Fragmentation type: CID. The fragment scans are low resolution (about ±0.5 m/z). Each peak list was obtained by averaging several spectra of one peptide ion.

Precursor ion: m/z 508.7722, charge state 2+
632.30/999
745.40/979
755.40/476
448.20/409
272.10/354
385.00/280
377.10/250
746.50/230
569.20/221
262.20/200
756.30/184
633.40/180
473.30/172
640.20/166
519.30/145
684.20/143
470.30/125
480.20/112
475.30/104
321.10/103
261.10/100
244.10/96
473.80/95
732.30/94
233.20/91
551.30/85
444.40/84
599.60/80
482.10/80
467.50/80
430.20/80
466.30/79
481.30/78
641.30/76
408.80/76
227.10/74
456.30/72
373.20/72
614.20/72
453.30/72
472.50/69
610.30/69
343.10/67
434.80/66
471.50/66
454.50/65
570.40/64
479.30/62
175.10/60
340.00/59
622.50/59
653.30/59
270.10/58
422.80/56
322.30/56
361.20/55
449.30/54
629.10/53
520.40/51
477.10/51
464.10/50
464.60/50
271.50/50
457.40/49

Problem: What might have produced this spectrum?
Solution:
- DGVILAADSR	almost certain, 99%

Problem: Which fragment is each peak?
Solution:
mz,ion
175.10,y1 +R
262.20,y2 +S
377.10,y3 +D
448.20,y4 +A
519.30,y5 +A
632.30,y6 +L
745.40,y7 +I
272.10,b3 +DGV
385.00,b4 +I
569.20,b6 +LA
640.20,b7 +A
755.40,b8 +D
430.20,y4-18
480.20,b5-18
551.30,b6-18
244.10,a3 or y2-18
449.30,y4+i
520.40,y5+i
633.40,y6+i
641.30,b7+i
746.50,y7+i
756.30,b8+i